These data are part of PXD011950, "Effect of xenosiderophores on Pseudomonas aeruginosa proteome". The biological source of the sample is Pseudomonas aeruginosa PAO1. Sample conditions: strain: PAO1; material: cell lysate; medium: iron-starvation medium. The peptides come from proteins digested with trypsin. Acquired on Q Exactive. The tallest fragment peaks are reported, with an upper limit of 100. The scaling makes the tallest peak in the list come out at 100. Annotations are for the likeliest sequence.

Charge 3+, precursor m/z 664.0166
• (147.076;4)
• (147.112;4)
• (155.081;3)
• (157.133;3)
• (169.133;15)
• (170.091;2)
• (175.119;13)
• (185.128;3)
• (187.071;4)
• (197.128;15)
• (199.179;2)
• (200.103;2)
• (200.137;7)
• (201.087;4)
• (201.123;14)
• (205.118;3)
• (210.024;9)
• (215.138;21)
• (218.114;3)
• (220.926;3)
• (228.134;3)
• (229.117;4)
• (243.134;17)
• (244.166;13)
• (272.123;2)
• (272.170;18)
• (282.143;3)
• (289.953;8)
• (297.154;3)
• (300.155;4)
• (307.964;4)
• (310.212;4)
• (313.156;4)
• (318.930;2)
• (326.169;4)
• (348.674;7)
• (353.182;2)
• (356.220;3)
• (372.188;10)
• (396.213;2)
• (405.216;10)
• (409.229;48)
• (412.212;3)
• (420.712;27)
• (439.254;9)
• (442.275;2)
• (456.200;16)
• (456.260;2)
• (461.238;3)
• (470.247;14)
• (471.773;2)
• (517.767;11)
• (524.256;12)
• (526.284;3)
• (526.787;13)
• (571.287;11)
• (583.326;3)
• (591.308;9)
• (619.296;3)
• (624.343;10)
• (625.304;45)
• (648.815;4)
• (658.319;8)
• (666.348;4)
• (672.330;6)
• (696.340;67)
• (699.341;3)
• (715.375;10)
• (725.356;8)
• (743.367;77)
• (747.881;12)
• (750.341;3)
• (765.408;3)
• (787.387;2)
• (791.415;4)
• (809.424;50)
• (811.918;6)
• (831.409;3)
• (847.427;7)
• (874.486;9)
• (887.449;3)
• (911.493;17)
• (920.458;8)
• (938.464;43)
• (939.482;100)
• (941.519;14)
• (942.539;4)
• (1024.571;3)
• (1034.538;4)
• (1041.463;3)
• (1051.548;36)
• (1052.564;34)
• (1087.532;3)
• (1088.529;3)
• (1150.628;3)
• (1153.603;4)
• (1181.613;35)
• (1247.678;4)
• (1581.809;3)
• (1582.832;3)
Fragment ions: 157.133: LA-CO internal, 169.133: PV-CO internal, 175.119: y1, 185.128: LA internal, 197.128: PV internal, 205.118: y3 2+, 215.138: LE-CO internal, 243.134: LE internal, 272.170: y2, 310.212: PVL internal, 313.156: y5 2+, 348.674: y6 2+, 356.220: LEL internal, 372.188: b7 2+, 396.213: y7-H2O 2+, 405.216: y7 2+, 409.229: y3, 420.712: b8 2+, 439.254: PVLE internal, 456.260: b4, 461.238: b9-H2O 2+, 470.247: b9 2+, 517.767: y9-NH3 2+, 524.256: y4, 526.284: y9 2+, 526.787: b10 2+, 571.287: b5, 591.308: b11 2+, 624.343: y11 2+, 625.304: y5, 672.330: b6, 696.340: y6, 715.375: a7, 725.356: b7-H2O, 743.367: b7, 787.387: y15-H2O 2+, 791.415: b15 2+, 809.424: y7, 911.493: a9, 920.458: y8-H2O, 938.464: y8, 939.482: b9, 1024.571: a10, 1034.538: y9-NH3, 1051.548: y9, 1052.564: b10, 1150.628: y10, 1181.613: b11, 1247.678: y11, 1581.809: b15
Peptide candidates:
- ERLGDTAPVLELATDHPR (confident, 98%)
PTMs: none; Elemental formula: C85H140N26O29; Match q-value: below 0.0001; Source protein: PvdL (pvdL, Q9I157); Residues: 870-887; Taxon: Pseudomonas aeruginosa; Order not shown by the fragments: E1-G4